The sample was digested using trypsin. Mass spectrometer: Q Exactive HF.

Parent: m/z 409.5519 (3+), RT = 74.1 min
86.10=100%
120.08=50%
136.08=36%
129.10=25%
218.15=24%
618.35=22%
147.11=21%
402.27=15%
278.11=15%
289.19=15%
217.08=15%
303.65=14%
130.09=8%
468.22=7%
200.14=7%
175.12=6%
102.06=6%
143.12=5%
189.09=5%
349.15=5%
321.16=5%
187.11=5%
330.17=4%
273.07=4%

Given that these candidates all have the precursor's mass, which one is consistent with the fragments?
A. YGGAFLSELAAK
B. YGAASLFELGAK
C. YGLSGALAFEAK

Candidate A. How many b and y ions does each candidate match? 7 for A, 2 for B and 2 for C.

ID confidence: very strong, 99%
Fragment matches: imm. L/I = 86.10, imm. E = 102.06, imm. F = 120.08, y1-H2O = 129.10, y1-NH3 = 130.09, imm. Y = 136.08, y1 = 147.11, internal-SE-CO = 189.09, y2-H2O = 200.14, internal-SE = 217.08, y2 = 218.15, b3 = 278.11, y3 = 289.19, a4 = 321.16, b4 = 349.15, y4 = 402.27, y6 = 618.35